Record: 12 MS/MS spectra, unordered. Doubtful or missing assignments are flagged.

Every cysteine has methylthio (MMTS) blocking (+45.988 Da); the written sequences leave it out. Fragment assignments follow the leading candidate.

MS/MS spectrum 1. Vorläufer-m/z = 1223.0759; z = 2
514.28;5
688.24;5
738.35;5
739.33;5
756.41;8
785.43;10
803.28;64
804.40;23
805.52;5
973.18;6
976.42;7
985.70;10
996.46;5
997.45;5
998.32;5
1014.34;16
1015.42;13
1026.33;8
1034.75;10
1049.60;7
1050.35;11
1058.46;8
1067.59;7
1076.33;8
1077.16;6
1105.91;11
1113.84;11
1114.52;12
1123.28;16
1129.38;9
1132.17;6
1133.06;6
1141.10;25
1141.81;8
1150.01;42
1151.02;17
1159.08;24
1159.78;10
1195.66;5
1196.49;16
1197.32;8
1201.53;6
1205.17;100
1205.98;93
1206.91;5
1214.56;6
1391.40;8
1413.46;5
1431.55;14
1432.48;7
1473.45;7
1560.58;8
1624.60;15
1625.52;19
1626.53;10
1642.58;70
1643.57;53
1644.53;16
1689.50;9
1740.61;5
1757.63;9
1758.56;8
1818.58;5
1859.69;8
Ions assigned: none made
Interpretation: unassigned

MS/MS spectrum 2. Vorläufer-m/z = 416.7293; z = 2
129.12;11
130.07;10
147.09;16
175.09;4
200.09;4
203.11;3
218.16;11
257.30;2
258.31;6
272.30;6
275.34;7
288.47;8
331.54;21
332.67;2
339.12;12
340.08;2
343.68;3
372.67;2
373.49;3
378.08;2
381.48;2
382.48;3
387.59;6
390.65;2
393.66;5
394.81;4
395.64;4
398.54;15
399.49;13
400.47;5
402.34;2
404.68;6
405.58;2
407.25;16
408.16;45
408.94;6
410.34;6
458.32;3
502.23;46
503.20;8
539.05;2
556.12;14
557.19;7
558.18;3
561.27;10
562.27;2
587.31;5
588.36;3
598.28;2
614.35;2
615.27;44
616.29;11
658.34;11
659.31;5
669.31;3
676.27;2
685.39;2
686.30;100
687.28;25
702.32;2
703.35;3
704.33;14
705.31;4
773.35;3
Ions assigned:
y1	147.09
y2	218.16
y5	561.27
y6	676.27
y6++	339.12
b4	502.23
b5	615.27
b6	686.30
y2-H2O	200.09
b5-NH3	598.28
b6-NH3	669.31
a5	587.31
a1 or y1-H2O	129.12
y6-H2O or a6	658.34
b4 M+1	503.20
y5 M+1	562.27
b5 M+1	616.29
b6 M+1	687.28
Interpretation: RDTELAK (prob. 0.90)
Mods: none | Cleavages seen: 5 of 6 | Protein's organism: Bemisia tabaci | Order not shown by the fragments: T3-E4

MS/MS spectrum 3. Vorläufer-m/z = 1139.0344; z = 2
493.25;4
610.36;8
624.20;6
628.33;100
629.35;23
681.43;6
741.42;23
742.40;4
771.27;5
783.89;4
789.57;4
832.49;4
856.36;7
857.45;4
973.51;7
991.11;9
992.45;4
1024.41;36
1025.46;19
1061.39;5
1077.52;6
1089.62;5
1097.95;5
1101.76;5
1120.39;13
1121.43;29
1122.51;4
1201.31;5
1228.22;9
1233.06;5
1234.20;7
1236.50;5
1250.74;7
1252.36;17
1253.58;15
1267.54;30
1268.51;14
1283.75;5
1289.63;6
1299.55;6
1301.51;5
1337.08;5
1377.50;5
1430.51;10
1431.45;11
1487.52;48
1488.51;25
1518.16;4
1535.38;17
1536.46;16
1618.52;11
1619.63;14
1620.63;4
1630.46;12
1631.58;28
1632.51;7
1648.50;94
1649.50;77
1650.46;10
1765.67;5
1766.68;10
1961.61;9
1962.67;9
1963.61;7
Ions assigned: none made
Interpretation: no confident match

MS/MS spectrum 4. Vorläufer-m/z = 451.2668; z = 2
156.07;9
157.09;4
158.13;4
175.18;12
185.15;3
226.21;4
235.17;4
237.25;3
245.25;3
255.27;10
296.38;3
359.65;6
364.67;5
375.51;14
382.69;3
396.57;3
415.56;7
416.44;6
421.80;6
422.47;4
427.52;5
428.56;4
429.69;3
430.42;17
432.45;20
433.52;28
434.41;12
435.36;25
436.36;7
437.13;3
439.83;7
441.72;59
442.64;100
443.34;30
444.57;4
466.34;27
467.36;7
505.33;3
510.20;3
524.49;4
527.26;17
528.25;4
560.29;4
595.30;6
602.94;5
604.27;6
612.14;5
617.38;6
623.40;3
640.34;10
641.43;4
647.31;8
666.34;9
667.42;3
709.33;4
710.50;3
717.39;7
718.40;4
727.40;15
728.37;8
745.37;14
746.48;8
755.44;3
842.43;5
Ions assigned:
y1	175.18
y5	617.38
y6	745.37
b4	527.26
b5	640.34
b6	727.40
b4-NH3	510.20
b5-NH3	623.40
b6-H2O	709.33
precursor-H2O++	442.64
b4 M+1	528.25
b5 M+1	641.43
y6 M+1	746.48
Interpretation: RQLELSR (prob. 0.85)
Mods: none | Cleavages seen: 5 of 6 | Protein's organism: Bemisia tabaci | Order not shown by the fragments: L3-E4

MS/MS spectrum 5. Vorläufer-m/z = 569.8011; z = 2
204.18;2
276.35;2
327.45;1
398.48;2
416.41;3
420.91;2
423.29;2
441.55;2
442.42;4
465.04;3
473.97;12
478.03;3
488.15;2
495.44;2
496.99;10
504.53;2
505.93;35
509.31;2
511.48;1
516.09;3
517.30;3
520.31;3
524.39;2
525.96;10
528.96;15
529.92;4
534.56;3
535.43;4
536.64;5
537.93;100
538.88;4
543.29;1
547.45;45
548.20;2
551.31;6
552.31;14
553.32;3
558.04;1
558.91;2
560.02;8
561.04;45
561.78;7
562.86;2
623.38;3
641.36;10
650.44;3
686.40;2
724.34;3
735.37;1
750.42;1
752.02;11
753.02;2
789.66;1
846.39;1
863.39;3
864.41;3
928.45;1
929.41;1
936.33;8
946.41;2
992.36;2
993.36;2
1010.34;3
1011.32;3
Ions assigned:
y4	517.30
y8++	505.93
b8++ or y8-H2O++	496.99
precursor-H2O++	561.04
Interpretation: KM[+15.9949]QAM[+15.9949]KLEK (prob. 0.65)

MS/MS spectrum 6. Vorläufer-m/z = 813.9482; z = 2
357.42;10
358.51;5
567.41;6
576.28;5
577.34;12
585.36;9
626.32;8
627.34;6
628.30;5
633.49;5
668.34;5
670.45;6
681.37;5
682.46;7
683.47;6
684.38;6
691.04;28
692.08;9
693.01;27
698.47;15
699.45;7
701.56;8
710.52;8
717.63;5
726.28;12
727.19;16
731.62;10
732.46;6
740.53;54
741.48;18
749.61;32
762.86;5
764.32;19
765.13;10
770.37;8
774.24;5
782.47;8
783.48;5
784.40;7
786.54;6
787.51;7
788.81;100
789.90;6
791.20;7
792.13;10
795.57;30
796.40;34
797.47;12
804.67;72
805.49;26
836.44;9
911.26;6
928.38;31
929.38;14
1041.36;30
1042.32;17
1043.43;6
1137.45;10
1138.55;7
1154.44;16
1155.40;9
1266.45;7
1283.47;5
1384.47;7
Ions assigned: none made
Interpretation: unassigned

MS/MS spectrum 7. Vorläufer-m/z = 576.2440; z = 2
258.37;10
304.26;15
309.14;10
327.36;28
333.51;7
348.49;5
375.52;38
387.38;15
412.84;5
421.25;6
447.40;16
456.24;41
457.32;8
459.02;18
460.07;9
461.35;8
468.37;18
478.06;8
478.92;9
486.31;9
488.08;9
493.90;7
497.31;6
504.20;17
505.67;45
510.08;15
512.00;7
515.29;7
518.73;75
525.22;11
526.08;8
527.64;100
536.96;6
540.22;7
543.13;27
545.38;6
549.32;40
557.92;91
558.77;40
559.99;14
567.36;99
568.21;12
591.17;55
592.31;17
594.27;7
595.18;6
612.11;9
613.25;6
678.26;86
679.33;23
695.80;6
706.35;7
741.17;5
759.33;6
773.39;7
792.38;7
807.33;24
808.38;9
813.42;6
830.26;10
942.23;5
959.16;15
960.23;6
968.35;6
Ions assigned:
y2	304.26
y4	504.20
y5	591.17
y6	678.26
y7	807.33
y8++	468.37
b4-H2O	456.24
b5-H2O	543.13
b7-H2O	759.33
b8-H2O	830.26
precursor-H2O++	567.36
b4-H2O M+1	457.32
y5 M+1	592.31
y6 M+1	679.33
y7 M+1	808.38
Interpretation: ESQESSEAER (prob. 0.99)
Mods: none | Cleavages seen: 6 of 9 | Protein's organism: Bemisia tabaci | Order not shown by the fragments: E1-S2, E7-A8, E9-R10

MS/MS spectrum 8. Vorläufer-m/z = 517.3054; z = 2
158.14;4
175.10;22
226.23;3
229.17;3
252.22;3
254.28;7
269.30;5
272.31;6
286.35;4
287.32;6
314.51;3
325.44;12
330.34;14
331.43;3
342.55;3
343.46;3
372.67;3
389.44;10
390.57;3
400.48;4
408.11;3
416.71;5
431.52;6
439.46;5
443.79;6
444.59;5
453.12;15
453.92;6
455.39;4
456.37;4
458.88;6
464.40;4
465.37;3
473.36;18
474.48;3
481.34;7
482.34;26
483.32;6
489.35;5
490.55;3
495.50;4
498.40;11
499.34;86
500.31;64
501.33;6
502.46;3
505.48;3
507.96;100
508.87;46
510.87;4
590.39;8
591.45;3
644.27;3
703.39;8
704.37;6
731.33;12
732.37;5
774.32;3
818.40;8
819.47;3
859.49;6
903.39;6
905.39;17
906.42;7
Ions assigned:
y1	175.10
y4	489.35
y5	590.39
y7	818.40
y8	905.39
y8++	453.12
b6	644.27
b7	731.33
b8	859.49
precursor-H2O++	507.96
y5 M+1	591.45
b7 M+1	732.37
y7 M+1	819.47
y8 M+1	906.42
Interpretation: KSDLTVSKR (prob. 0.95)
Mods: none | Cleavages seen: 7 of 8 | Order not shown by the fragments: D3-L4

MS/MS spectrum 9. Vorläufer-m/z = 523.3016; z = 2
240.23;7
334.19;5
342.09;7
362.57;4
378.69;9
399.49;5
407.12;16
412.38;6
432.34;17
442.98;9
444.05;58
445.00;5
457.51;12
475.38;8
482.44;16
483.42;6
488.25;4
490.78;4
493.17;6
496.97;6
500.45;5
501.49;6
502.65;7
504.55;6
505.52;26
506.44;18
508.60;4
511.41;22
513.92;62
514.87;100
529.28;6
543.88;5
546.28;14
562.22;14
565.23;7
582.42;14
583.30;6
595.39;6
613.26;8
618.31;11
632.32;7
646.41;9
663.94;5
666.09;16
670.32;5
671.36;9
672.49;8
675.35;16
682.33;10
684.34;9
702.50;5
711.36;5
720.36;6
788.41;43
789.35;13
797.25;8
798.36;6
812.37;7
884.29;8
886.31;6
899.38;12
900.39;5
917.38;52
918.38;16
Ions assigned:
y4	475.38
y5	546.28
y6	675.35
y7	788.41
y8	917.38
b6	684.34
b7	798.36
b8	899.38
y5-NH3	529.28
b2-H2O	240.23
precursor-H2O++	513.92
y7 M+1	789.35
y8 M+1	918.38
Interpretation: KELEALNTK (prob. 0.90)
Mods: none | Cleavages seen: 8 of 8 | Protein's organism: Bemisia tabaci | Order not shown by the fragments: none

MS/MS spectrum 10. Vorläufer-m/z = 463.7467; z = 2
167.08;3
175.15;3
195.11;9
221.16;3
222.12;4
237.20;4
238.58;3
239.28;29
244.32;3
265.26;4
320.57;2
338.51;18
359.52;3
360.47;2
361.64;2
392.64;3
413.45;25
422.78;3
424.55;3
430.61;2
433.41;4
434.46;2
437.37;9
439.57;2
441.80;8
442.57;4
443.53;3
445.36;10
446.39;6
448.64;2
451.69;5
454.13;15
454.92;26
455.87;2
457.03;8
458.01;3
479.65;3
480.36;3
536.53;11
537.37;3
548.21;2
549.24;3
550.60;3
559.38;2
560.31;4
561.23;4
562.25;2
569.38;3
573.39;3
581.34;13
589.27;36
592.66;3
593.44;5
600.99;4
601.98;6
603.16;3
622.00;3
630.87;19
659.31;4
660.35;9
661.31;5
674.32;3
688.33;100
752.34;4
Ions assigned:
y1	175.15
y4	589.27
y5	688.33
y6++	413.45
b2	239.28
b6	752.34
b2-H2O	221.16
precursor-H2O++	454.92
Interpretation: THVEWVR (prob. 0.50)

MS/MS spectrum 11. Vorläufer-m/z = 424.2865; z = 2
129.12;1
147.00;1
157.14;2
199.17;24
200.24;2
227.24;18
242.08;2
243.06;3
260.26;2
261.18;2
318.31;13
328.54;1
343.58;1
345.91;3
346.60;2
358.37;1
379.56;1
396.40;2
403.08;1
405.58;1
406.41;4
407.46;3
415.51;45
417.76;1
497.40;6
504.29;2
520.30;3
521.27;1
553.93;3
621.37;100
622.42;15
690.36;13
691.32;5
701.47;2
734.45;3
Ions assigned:
y2	260.26
y4	520.30
y5	621.37
y6	734.45
b2	227.24
b6	701.47
a2	199.17
precursor-H2O++	415.51
y4 M+1	521.27
y5 M+1	622.42
Interpretation: LITFILK (prob. 0.85)
Mods: none | Cleavages seen: 5 of 6 | Protein's organism: Bemisia tabaci | Order not shown by the fragments: F4-I5

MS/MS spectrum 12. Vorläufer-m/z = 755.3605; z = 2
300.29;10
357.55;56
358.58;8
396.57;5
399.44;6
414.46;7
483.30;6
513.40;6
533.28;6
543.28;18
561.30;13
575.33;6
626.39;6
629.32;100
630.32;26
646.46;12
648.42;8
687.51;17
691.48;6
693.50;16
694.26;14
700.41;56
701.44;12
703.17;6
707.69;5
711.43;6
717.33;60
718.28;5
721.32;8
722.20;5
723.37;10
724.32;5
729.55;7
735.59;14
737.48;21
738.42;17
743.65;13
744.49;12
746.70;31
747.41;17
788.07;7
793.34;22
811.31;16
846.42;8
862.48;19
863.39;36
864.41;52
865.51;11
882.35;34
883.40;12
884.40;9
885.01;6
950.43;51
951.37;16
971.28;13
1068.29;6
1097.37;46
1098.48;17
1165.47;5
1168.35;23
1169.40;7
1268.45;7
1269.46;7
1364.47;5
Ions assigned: none made
Interpretation: none found

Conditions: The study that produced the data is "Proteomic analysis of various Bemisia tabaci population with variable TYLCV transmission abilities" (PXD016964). Organism of origin: Bemisia tabaci. Adults ground in liquid nitrogen, TCA-acetone precipitation, urea solubilisation, DTT reduction, MMTS blocking, trypsin digestion, SPE desalting; nanoLC C18 on LTQ Orbitrap Velos, top-10 DDA, triplicate injections with blanks. Sample conditions: material: whole adult insects; medium: cotton seedlings. The peptides come from proteins digested with trypsin. Analysis was carried out on LTQ Orbitrap Velos. Fragment tolerance: 0.5 m/z.